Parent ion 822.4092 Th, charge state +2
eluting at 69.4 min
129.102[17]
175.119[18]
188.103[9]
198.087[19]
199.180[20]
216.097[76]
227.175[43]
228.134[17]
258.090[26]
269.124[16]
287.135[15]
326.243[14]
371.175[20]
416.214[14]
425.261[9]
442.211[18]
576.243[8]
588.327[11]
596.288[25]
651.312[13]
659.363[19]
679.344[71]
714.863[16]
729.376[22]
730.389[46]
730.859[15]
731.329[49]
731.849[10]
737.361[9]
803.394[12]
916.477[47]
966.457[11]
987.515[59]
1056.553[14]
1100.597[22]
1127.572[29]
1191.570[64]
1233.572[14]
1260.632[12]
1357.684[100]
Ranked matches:
* NTAPC(+57.02)IAWAAYHIR | 99%
Mods: carbamidomethylation on C5
Calculated mass: 1642.8038 Da
Precursor mass error: +0.0 ppm
Explained intensity: 56%
Stretches of unproven order: N1-T2, W8-A9, H12-I13
Fragment assignments: {"y1": 175.119, "y3": 425.261, "y4": 588.327, "y5": 659.363, "y7": 916.477, "y8": 987.515, "y9": 1100.597, "y10": 1260.632, "y11": 1357.684, "y11^2+": 679.344, "y12^2+": 714.863, "b2": 216.097, "b3": 287.135, "b2-H2O": 198.087, "b3-H2O": 269.124, "a2": 188.103, "internal PC(+57.02)": 258.090, "internal PC(+57.02)I": 371.175, "internal APC(+57.02)I": 442.211}
Likely interfering peptide: LLVQPQYSPM(+15.99)PVEK (2+), giving b2 227.175, b3 326.243, y7 803.394, y8 966.457, y10 1191.570

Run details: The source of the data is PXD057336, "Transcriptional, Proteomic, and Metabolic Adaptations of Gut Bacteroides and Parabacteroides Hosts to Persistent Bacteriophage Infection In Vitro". Protease used: trypsin. Which instrument and fragmentation? Orbitrap Exploris 480 and HCD.